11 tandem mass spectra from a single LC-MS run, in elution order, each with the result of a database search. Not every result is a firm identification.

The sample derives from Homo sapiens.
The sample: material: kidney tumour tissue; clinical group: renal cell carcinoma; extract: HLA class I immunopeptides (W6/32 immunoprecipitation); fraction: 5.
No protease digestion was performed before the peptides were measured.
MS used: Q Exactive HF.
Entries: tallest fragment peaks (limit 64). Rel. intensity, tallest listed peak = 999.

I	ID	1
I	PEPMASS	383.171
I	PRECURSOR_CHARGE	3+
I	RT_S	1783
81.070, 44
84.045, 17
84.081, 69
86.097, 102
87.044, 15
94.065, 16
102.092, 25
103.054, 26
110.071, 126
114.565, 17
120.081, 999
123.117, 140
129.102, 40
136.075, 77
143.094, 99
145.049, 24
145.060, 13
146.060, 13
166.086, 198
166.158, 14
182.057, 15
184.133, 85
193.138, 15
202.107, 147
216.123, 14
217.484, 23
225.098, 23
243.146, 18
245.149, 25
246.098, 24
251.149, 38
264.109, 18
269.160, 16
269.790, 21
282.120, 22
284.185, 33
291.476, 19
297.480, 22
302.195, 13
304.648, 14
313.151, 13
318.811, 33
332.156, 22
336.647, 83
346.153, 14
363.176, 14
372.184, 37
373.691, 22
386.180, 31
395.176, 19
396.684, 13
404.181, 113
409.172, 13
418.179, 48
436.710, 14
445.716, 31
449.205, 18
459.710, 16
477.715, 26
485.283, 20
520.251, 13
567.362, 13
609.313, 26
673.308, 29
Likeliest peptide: GSHSM[+15.9949]RYFF
Confidence: 99%
PTMs: oxidation on M5; Monoisotopic mass: 1146.4917 Da; Matched intensity: 49%; Order not shown by the fragments: G1-S2, S4-R6
Peak annotations: 110.07 Imm-H, 120.08 Imm-F, 136.08 Imm-Y, 145.06 b2, 166.09 y1, 225.10 int(SH), 264.11 b3-H2O, 282.12 b3, 313.15 y2, 336.65 b6++, 409.17 b7-H2O++, 418.18 b7++

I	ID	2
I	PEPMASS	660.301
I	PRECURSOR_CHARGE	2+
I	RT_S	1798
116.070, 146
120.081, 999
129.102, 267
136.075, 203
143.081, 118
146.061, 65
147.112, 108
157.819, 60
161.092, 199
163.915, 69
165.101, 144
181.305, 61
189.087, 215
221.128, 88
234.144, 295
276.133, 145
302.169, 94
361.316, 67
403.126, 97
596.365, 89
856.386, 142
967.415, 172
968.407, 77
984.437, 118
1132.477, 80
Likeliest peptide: unassigned

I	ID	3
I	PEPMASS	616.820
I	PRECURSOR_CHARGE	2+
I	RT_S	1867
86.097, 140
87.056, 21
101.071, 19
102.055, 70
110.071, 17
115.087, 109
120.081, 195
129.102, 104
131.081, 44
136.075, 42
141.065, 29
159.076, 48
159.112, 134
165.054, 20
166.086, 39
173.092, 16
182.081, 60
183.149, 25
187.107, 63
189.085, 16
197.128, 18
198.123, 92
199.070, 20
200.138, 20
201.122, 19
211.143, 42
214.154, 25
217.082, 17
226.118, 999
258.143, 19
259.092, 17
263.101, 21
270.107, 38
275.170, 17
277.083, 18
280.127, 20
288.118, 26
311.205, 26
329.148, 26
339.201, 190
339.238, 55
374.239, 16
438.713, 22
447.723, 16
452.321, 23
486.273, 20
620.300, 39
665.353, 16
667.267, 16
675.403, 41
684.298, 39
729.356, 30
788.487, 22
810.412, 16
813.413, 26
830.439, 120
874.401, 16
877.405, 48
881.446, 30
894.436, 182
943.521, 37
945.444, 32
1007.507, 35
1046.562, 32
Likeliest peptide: PQIPIKM[+15.9949]ENF
Confidence: 80%
Alternative assignments: something else (20%)
Peak annotations: 86.10 Imm-L/I, 87.06 Imm-N, 101.07 Imm-Q, 102.06 Imm-E, 120.08 Imm-F, 166.09 y1, 183.15 int(IP-CO), 198.12 a2, 211.14 int(IP), 226.12 b2, 263.10 y2-NH3, 277.08 int(M[+15.9949]E), 280.13 y2, 311.21 a3, 339.20 b3, 339.24 int(PIK), 438.71 y7-H2O++, 447.72 y7++, 452.32 int(IPIK), 486.27 int(PIKM[+15.9949]), 620.30 y5-CH4SO, 667.27 y5-NH3, 684.30 y5, 729.36 int(PIKM[+15.9949]EN), 830.44 y7-CH4SO, 877.41 y7-NH3, 894.44 y7, 943.52 y8-CH4SO

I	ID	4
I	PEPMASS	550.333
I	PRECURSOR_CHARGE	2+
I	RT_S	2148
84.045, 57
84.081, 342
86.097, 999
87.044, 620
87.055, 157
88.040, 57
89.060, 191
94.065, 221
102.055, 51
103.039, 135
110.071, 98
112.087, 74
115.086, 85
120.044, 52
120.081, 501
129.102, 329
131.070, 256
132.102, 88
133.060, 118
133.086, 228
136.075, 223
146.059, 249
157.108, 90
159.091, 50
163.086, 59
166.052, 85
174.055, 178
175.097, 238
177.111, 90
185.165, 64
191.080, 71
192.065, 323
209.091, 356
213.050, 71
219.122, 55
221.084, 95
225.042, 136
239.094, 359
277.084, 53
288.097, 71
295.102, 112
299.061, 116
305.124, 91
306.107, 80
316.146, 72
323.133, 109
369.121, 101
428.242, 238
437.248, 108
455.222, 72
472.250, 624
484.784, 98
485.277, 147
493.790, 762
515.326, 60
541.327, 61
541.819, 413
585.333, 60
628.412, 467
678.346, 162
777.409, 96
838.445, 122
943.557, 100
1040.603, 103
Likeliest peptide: RSIDLNRLI
Confidence: 99%
PTMs: none; Monoisotopic mass: 1098.6509 Da; Matched intensity: 31%; Order not shown by the fragments: S2-D4, N6-R7
Peak annotations: 86.10 Imm-L/I, 87.06 Imm-N, 88.04 Imm-D, 112.09 Imm-R-NH3, 132.10 y1, 316.15 int(SID), 428.24 b7++, 455.22 b4-NH3, 472.25 b4, 484.78 b8++, 515.33 y4, 541.33 p-H2O++, 541.82 p-NH3++, 585.33 b5, 628.41 y5, 838.45 b7-NH3, 943.56 y8

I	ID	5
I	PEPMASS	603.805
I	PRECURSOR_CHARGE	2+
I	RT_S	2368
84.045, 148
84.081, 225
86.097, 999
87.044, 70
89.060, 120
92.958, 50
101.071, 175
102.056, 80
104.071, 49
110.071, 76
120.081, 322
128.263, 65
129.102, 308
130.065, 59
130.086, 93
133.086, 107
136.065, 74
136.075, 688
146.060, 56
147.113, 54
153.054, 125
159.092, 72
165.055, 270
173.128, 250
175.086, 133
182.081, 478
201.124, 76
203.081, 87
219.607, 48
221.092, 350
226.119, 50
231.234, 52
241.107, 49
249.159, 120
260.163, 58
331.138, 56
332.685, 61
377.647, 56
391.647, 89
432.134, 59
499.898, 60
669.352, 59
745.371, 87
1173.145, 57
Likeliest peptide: unassigned

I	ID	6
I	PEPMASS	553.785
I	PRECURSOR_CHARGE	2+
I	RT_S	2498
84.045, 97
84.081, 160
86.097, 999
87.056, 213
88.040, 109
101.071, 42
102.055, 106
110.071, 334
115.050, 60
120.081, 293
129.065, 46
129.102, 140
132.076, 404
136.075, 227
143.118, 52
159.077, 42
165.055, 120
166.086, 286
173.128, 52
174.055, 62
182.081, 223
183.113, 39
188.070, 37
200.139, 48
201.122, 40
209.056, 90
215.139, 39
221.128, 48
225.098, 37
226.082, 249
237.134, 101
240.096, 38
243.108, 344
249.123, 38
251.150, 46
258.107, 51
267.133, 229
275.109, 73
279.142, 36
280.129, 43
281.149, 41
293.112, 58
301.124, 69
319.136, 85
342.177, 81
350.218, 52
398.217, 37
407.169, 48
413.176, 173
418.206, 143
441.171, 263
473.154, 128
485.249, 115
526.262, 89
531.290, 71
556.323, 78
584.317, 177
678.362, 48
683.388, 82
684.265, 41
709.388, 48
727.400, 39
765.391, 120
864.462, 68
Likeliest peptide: NQVSFLHVY
Confidence: 99%
PTMs: none; Monoisotopic mass: 1105.5556 Da; Matched intensity: 51%; Order not shown by the fragments: N1-Q2
Peak annotations: 84.05 Imm-Q-NH3, 86.10 Imm-L/I, 87.06 a1, 101.07 Imm-Q, 110.07 Imm-H, 120.08 Imm-F, 136.08 Imm-Y, 182.08 y1, 225.10 b2-H2O, 226.08 b2-NH3, 237.13 int(HV), 243.11 b2, 251.15 int(LH), 281.15 y2, 342.18 b3, 350.22 int(LHV), 398.22 int(FLH), 418.21 y3, 485.25 int(SFLH), 531.29 y4, 678.36 y5, 765.39 y6, 864.46 y7

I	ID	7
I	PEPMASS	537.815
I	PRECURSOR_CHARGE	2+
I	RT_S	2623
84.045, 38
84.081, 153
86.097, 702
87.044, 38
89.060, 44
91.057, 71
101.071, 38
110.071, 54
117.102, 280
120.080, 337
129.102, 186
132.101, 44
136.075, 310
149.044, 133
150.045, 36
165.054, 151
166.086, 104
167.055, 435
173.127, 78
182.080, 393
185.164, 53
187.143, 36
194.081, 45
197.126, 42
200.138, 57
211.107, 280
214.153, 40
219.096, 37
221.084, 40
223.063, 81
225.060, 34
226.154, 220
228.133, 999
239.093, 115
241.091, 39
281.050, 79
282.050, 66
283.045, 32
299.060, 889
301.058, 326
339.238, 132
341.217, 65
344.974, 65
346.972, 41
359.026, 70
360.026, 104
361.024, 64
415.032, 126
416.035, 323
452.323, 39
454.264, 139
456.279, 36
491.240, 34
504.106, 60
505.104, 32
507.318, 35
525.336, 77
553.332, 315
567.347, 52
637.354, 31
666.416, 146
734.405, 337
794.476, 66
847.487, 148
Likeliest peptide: VQIPKIDVY
Confidence: 90%
PTMs: none; Monoisotopic mass: 1073.6121 Da; Matched intensity: 44%; Order not shown by the fragments: V1-Q2, K5-D7
Peak annotations: 84.05 Imm-Q-NH3, 84.08 Imm-K-NH3, 86.10 Imm-L/I, 101.07 Imm-Q, 136.08 Imm-Y, 182.08 y1, 200.14 a2, 211.11 b2-NH3, 228.13 b2, 339.24 int(IPK), 341.22 b3, 452.32 int(IPKI), 454.26 int(PKID), 456.28 int(KIDV), 553.33 int(PKIDV), 637.35 y5, 734.41 y6, 794.48 b7, 847.49 y7

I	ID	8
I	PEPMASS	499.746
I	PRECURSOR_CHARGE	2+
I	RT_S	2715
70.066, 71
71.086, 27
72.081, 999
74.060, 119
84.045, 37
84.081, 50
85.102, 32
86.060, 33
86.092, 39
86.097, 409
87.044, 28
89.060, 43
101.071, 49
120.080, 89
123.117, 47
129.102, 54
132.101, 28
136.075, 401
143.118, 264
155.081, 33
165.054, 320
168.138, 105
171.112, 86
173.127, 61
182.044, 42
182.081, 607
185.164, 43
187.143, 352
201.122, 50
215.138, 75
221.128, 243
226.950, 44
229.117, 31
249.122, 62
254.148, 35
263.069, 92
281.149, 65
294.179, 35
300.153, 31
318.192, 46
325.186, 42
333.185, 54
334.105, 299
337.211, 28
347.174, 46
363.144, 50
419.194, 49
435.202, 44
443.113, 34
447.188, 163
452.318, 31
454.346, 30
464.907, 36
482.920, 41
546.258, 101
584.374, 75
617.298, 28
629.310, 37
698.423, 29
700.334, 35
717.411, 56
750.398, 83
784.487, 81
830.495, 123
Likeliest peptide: DM[+15.9949]ALVATVY
Confidence: 99%
PTMs: oxidation on M2; Monoisotopic mass: 997.4790 Da; Matched intensity: 56%; Order not shown by the fragments: D1-M2
Peak annotations: 72.08 Imm-V, 74.06 Imm-T, 86.10 Imm-L/I, 136.08 Imm-Y, 143.12 int(VA-CO), 171.11 int(VA), 173.13 int(TV-CO), 182.08 y1, 201.12 int(TV), 263.07 b2, 281.15 y2, 334.11 b3, 419.19 a4, 447.19 b4, 546.26 b5, 617.30 b6, 700.33 b7-H2O

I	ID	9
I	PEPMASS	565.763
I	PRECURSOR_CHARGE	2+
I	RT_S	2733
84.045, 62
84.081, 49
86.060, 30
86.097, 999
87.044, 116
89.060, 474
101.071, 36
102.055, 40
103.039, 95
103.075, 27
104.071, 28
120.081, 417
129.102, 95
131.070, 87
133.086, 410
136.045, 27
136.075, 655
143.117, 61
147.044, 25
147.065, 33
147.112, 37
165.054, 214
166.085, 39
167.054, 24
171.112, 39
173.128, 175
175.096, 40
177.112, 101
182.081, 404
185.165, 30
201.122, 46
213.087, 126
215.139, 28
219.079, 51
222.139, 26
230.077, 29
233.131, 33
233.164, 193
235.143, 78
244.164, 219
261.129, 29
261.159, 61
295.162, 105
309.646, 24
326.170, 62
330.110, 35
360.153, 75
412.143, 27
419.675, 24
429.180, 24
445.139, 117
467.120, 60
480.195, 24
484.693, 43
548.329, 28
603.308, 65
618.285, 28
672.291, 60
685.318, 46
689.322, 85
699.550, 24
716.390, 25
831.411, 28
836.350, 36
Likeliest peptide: FLNDQAM[+15.9949]LY
Confidence: 85%
Alternative assignments: something else (15%)
PTMs: oxidation on M7; Monoisotopic mass: 1129.5114 Da; Matched intensity: 48%; Order not shown by the fragments: F1-L2, N3-Q5
Peak annotations: 84.05 Imm-Q-NH3, 86.10 Imm-L/I, 101.07 Imm-Q, 120.08 Imm-F, 136.08 Imm-Y, 182.08 y1, 219.08 int(AM[+15.9949]), 230.08 int(ND), 233.13 int(M[+15.9949]L-CO), 233.16 a2, 261.13 int(M[+15.9949]L), 261.16 b2, 295.16 y2, 618.29 b5, 672.29 b6-NH3, 689.32 b6, 836.35 b7

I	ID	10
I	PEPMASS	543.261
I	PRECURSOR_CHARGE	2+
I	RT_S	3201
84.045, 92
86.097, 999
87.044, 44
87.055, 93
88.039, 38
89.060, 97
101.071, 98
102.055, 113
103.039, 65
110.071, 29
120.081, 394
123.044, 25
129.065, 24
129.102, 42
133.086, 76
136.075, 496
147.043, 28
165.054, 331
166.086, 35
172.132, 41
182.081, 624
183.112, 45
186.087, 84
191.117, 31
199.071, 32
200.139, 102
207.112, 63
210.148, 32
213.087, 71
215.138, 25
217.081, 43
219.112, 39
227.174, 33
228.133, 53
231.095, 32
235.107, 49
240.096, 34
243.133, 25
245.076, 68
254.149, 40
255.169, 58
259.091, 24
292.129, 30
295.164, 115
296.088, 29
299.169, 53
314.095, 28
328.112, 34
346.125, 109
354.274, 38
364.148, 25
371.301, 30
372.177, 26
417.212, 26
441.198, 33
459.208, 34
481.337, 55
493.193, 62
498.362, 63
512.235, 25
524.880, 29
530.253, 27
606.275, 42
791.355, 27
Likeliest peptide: FSEELANLY
Confidence: 99%
PTMs: none; Monoisotopic mass: 1084.5077 Da; Matched intensity: 68%; Order not shown by the fragments: F1-S2, A6-N7
Peak annotations: 84.05 Imm-E-H2O, 86.10 Imm-L/I, 87.06 Imm-N, 102.06 Imm-E, 120.08 Imm-F, 136.08 Imm-Y, 182.08 y1, 186.09 int(AN), 199.07 int(SE-H2O), 200.14 int(NL-CO), 207.11 a2, 215.14 int(EL-CO), 217.08 int(SE), 228.13 int(NL), 231.10 int(EE-CO), 235.11 b2, 243.13 int(EL), 259.09 int(EE), 295.16 y2, 299.17 int(LAN), 328.11 int(SEE-H2O), 346.13 int(SEE), 364.15 b3, 372.18 int(EEL), 459.21 int(SEEL), 493.19 b4, 606.28 b5, 791.36 b7

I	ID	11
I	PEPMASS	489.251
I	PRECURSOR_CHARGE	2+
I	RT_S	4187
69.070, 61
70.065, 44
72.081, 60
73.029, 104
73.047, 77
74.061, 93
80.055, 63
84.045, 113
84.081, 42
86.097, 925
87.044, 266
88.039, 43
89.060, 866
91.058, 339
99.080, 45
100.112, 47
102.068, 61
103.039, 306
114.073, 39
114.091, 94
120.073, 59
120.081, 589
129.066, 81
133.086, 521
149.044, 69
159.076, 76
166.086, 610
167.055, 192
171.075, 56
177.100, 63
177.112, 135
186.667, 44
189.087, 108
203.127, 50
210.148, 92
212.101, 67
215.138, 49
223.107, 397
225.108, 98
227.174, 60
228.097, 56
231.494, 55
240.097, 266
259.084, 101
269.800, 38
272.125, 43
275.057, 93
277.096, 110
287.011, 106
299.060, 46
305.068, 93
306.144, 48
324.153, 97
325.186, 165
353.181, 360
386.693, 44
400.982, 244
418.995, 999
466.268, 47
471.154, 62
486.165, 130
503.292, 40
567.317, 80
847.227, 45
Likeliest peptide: [-17.0265]-QQILTSTGF
Confidence: 95%
PTMs: cyclisation to pyroglutamate on the N-terminus; Monoisotopic mass: 976.4866 Da; Matched intensity: 37%; Order not shown by the fragments: Q1-Q2
Peak annotations: 74.06 Imm-T, 84.05 a1, 86.10 Imm-L/I, 120.08 Imm-F, 166.09 y1, 212.10 a2, 223.11 y2, 240.10 b2, 306.14 y3-H2O, 324.15 y3, 325.19 a3, 353.18 b3, 466.27 b4, 567.32 b5